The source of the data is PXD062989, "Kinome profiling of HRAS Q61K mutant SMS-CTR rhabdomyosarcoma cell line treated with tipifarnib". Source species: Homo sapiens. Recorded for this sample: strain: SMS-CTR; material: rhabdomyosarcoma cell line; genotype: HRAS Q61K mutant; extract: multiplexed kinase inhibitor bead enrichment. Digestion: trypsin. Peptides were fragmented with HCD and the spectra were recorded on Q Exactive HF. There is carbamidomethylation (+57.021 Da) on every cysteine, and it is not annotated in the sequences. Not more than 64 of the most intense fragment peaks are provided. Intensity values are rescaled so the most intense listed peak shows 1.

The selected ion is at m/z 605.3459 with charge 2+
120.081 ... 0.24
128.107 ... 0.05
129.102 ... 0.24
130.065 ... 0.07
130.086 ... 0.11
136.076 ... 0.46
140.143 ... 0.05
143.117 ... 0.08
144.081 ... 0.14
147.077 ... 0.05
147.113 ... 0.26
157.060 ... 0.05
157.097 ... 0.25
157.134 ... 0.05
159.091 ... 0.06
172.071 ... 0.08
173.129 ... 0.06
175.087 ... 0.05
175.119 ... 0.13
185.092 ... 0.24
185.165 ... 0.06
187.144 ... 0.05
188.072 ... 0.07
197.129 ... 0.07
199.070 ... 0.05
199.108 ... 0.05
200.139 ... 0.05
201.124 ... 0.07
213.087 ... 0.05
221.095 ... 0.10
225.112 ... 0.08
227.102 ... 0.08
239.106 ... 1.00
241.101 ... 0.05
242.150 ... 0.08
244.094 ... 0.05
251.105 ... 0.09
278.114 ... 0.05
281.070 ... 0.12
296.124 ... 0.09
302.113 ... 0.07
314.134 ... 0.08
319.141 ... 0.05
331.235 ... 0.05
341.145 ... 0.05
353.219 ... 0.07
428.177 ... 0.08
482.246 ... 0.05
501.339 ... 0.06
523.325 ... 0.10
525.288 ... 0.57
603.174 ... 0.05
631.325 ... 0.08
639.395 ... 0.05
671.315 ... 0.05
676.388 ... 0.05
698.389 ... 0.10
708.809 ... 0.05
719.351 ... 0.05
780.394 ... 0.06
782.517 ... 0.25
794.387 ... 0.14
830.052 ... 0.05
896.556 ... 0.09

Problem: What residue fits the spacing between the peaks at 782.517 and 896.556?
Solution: Peak-to-peak difference 114.039; matches asparagine (N), residue mass 114.043.

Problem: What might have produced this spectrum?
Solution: SPENPALAVAIK
Reliability: 0.99

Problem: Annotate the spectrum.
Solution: 147.113 y1 | 331.235 y3 | 501.339 y5 | 782.517 y8 | 896.556 y9 | 185.092 b2 | 314.134 b3 | 428.177 b4 | 780.394 b8 | 129.102 y1-18 | 130.086 y1-17 | 296.124 b3-18 | 157.097 a2 | 242.150 AVA internal | 341.145 PEN internal | 353.219 PALA internal | 523.325 PALAVA internal

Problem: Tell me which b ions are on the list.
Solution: b2, b3, b4 and b8.